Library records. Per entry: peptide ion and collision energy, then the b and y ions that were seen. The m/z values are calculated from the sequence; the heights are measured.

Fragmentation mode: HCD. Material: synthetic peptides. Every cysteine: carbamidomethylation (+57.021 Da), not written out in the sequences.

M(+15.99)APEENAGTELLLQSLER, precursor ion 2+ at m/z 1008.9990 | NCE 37
- 175.119 (529) y1
- 219.080 (310) b2
- 304.162 (113) y2
- 316.133 (62) b3
- 417.246 (65) y3
- 445.175 (49) b4
- 504.278 (377) y4
- 632.336 (411) y5
- 745.420 (625) y6
- 858.504 (440) y7
- 899.963 (44) y16^2+
- 971.588 (464) y8
- 1100.631 (348) y9
- 1201.679 (264) y10
- 1258.700 (999) y11
- 1329.737 (546) y12
- 1443.780 (444) y13
- 1572.823 (310) y14
- 1701.865 (71) y15
- 1798.918 (130) y16

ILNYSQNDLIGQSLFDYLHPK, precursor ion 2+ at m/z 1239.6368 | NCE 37
- 147.113 (168) y1
- 227.175 (827) b2
- 244.166 (999) y2
- 341.218 (958) b3
- 381.224 (813) y3
- 494.309 (134) y4
- 504.282 (118) b4
- 591.314 (79) b5
- 657.372 (449) y5
- 772.399 (140) y6
- 919.467 (172) y7
- 948.442 (186) b8
- 1061.526 (484) b9
- 1119.583 (231) y9
- 1174.610 (157) b10
- 1304.663 (586) y11
- 1417.747 (183) y12
- 1974.992 (71) y17

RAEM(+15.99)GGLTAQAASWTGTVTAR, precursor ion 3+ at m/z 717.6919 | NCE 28
- 175.119 (211) y1
- 347.204 (124) y3
- 416.703 (158) b8^2+
- 452.221 (159) b9^2+
- 516.251 (495) b10^2+
- 551.769 (999) b11^2+
- 587.288 (177) b12^2+
- 604.341 (809) y6
- 705.389 (982) y7
- 731.350 (294) b7
- 774.367 (146) b15^2+
- 832.398 (362) b8
- 891.468 (565) y8
- 903.435 (429) b9
- 962.465 (173) y19^2+
- 978.500 (685) y9
- 1049.537 (461) y10
- 1102.531 (197) b11
- 1120.575 (209) y11
- 1173.568 (151) b12

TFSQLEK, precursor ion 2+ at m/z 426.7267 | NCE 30
- 147.113 (167) y1
- 249.123 (135) b2
- 276.155 (75) y2
- 376.203 (34) y6^2+
- 389.239 (90) y3
- 517.298 (33) y4
- 604.330 (999) y5
- 751.398 (142) y6